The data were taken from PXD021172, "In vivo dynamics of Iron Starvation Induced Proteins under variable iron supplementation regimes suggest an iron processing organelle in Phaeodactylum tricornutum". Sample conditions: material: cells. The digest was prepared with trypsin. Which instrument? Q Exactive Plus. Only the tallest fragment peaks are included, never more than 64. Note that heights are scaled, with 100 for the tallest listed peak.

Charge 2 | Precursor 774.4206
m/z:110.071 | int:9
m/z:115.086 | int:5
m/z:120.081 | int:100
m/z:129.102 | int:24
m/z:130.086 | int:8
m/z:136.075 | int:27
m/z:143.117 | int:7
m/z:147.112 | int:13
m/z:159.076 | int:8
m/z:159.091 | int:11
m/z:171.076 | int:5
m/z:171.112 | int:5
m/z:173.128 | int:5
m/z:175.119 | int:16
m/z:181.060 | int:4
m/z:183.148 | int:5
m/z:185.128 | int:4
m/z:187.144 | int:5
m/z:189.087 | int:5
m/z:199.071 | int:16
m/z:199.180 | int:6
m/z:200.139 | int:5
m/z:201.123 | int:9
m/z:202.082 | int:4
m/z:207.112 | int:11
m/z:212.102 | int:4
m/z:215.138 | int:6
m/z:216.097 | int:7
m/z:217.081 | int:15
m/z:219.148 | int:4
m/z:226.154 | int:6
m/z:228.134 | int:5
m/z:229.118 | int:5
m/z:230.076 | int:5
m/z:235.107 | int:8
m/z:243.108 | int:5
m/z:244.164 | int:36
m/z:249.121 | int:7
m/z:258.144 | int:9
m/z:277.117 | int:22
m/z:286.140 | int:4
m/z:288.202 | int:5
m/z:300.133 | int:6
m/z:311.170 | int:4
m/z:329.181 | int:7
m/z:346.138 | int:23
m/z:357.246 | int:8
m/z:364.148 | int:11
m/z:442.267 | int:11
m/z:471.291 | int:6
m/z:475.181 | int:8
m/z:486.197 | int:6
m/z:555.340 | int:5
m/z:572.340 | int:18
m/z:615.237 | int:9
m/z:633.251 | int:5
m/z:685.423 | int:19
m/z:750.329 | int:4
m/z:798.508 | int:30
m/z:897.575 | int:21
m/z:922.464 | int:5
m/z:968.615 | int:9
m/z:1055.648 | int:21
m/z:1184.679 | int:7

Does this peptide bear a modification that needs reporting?
The answer is no.

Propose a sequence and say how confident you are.
ESFESAVIITNLPK (very high)

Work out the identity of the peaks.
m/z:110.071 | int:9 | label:none
m/z:115.086 | int:5 | label:none
m/z:120.081 | int:100 | label:imm. F
m/z:129.102 | int:24 | label:y1-18
m/z:130.086 | int:8 | label:y1-17
m/z:136.075 | int:27 | label:none
m/z:143.117 | int:7 | label:AV-28 internal
m/z:147.112 | int:13 | label:y1
m/z:159.076 | int:8 | label:SA internal
m/z:159.091 | int:11 | label:none
m/z:171.076 | int:5 | label:none
m/z:171.112 | int:5 | label:AV internal
m/z:173.128 | int:5 | label:none
m/z:175.119 | int:16 | label:none
m/z:181.060 | int:4 | label:none
m/z:183.148 | int:5 | label:none
m/z:185.128 | int:4 | label:none
m/z:187.144 | int:5 | label:IT-28 internal
m/z:189.087 | int:5 | label:a2
m/z:199.071 | int:16 | label:b2-18
m/z:199.180 | int:6 | label:none
m/z:200.139 | int:5 | label:NL-28 internal
m/z:201.123 | int:9 | label:none
m/z:202.082 | int:4 | label:none
m/z:207.112 | int:11 | label:SF-28 internal
m/z:212.102 | int:4 | label:none
m/z:215.138 | int:6 | label:IT internal
m/z:216.097 | int:7 | label:TN internal
m/z:217.081 | int:15 | label:b2
m/z:219.148 | int:4 | label:none
m/z:226.154 | int:6 | label:y2-18
m/z:228.134 | int:5 | label:NL internal
m/z:229.118 | int:5 | label:none
m/z:230.076 | int:5 | label:none
m/z:235.107 | int:8 | label:SF internal
m/z:243.108 | int:5 | label:none
m/z:244.164 | int:36 | label:y2
m/z:249.121 | int:7 | label:FE-28 internal
m/z:258.144 | int:9 | label:SAV internal
m/z:277.117 | int:22 | label:FE internal
m/z:286.140 | int:4 | label:none
m/z:288.202 | int:5 | label:none
m/z:300.133 | int:6 | label:none
m/z:311.170 | int:4 | label:ITN-18 internal
m/z:329.181 | int:7 | label:ITN internal
m/z:346.138 | int:23 | label:b3-18
m/z:357.246 | int:8 | label:y3
m/z:364.148 | int:11 | label:b3
m/z:442.267 | int:11 | label:IITN internal
m/z:471.291 | int:6 | label:y4
m/z:475.181 | int:8 | label:b4-18
m/z:486.197 | int:6 | label:none
m/z:555.340 | int:5 | label:none
m/z:572.340 | int:18 | label:y5
m/z:615.237 | int:9 | label:none
m/z:633.251 | int:5 | label:b6-18
m/z:685.423 | int:19 | label:y6
m/z:750.329 | int:4 | label:b7
m/z:798.508 | int:30 | label:y7
m/z:897.575 | int:21 | label:y8
m/z:922.464 | int:5 | label:none
m/z:968.615 | int:9 | label:y9
m/z:1055.648 | int:21 | label:y10
m/z:1184.679 | int:7 | label:y11